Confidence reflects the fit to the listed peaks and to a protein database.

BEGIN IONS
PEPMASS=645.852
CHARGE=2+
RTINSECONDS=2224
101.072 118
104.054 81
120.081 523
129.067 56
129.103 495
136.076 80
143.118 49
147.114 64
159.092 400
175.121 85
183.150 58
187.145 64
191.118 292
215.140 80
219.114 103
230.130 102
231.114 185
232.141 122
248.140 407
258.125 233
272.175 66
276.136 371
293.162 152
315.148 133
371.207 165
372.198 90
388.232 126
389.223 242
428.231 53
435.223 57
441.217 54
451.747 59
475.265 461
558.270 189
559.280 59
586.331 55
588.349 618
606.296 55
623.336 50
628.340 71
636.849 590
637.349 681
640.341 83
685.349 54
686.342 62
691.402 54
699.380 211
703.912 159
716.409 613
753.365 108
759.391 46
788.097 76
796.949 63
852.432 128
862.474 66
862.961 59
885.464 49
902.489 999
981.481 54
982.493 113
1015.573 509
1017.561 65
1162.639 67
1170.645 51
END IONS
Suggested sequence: QFIWQLSGVGR
Confidence in the match: near certain
Theoretical neutral mass: 1289.6881 Da
Explained intensity: 70%
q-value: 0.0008
Source protein: Outer membrane protein assembly factor BamB, contains PQQ-like beta-propeller repeat (SAMN02745219_01514, A0A1M6FQJ2)
Protein positions: 47-57
Observed mass: 1289.689 Da
Cleavage: one end was not made by the enzyme
Stretches of unproven order: G8-V9
Fragment annotation: {"902.489": "y8", "637.349": "parent-H2O 2+ 13C", "588.349": "y6", "716.409": "y7", "636.849": "parent-H2O 2+", "120.081": "F immonium", "1015.573": "y9", "475.265": "y5", "248.140": "a2", "159.092": "W immonium", "276.136": "b2", "389.223": "b3", "258.125": "b2-H2O", "699.380": "y7-NH3", "558.270": "b4-NH3", "371.207": "b3-H2O", "315.148": "WQ internal", "388.232": "y4", "232.141": "y2", "101.072": "a1", "372.198": "b3-NH3", "175.121": "y1", "1162.639": "y10", "451.747": "y8 2+", "685.349": "b5-H2O", "428.231": "IWQ internal", "885.464": "b7-H2O"}

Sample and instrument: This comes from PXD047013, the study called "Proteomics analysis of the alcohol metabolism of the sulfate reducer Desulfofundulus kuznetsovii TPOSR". Source organism: Desulfofundulus sp. TPOSR. Recorded for this sample: strain: TPOSR (DSM 110707); genome: GCF_011393055.1; material: cells; treatment: lactate (20 mM) as electron donor; time: mid-exponential phase. The proteins underwent trypsin digestion. The instrument was Orbitrap Exploris 480, and the fragmentation method was HCD.